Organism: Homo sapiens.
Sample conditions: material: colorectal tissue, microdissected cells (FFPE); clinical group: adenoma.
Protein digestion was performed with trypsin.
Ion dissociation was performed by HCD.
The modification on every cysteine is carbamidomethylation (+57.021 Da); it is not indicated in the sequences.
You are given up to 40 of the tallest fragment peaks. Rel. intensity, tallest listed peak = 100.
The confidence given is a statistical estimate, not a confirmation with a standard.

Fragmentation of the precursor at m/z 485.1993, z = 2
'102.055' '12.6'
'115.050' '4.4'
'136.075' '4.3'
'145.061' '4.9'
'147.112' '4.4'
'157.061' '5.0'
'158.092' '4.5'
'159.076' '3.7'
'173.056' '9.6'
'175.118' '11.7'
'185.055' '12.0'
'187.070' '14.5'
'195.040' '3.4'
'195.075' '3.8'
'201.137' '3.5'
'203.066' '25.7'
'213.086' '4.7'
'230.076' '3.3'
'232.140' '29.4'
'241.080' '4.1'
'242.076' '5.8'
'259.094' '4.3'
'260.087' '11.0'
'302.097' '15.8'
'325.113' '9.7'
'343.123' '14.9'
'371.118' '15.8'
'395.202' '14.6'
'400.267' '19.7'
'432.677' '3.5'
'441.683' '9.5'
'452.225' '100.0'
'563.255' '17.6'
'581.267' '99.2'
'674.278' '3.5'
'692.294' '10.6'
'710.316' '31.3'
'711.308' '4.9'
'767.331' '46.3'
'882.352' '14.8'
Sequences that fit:
- SN(deam)GEEGYGR | 99%
Molecular formula: C38H56N12O18 | Monoisotopic mass: 968.3836 Da | Explained intensity: 86% | From protein: Anaphase-promoting complex subunit 5 (ANAPC5, Q9UJX4) | Location: 290-298 | Organism: Homo sapiens | Measured neutral mass: 968.384 Da
Ions assigned:
mz,ion
175.118,y1 +R
232.140,y2 +G
395.202,y3 +Y
452.225,y4 +G
581.267,y5 +E
710.316,y6 +E
767.331,y7 +G
882.352,y8 +N(deam)
441.683,y8++
203.066,b2 +SN(deam)
260.087,b3 +G
158.092,y1-NH3
563.255,y5-H2O
692.294,y6-H2O
432.677,y8-H2O++
185.055,b2-H2O
242.076,b3-H2O
371.118,b4-H2O
145.061,N(deam)G-CO internal
159.076,GE-CO internal
173.056,N(deam)G internal
187.070,GE internal
241.080,EE-H2O internal
259.094,EE internal
302.097,N(deam)GE internal
102.055,imm(E)
136.075,imm(Y)